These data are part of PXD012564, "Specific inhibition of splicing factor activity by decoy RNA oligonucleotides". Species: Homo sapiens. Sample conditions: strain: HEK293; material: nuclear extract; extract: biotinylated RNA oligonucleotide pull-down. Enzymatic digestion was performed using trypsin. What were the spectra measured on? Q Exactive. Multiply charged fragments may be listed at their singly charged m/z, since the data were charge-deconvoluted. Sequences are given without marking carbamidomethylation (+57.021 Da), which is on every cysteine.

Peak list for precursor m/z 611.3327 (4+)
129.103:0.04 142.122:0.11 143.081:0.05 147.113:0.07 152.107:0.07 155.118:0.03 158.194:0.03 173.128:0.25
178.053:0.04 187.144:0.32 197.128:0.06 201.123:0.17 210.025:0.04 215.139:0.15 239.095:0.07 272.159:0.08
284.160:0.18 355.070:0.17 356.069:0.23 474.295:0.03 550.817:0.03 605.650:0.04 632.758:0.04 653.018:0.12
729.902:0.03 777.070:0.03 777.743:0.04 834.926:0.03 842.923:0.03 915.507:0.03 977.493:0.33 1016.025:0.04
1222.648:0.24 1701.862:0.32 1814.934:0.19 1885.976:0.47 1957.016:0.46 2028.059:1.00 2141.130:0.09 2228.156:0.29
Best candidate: LTSLAAALDENKDGKVNIDDLVK 99%
Modifications: none
Chemical formula: C105H180N28O38
Theoretical neutral mass: 2441.3013 Da
Bonds covered: 12 of 22
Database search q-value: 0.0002
Taxon: Homo sapiens
Annotated peaks:
2028.059  y19
1885.976  y17
1957.016  y18
1701.862  y15
187.144  a2
2228.156  y21
173.128  internal-SL-CO
1814.934  y16
284.160  b3-H2O
201.123  internal-SL
215.139  b2
653.018  y18^3+
2141.130  y20
272.159  internal-SLA
147.113  y1
197.128  b2-H2O
143.081  internal-AA
605.650  y16^3+
129.103  y1-H2O
550.817  y10^2+
842.923  y15-NH3^2+
915.507  y8
777.070  y22^3+
474.295  y4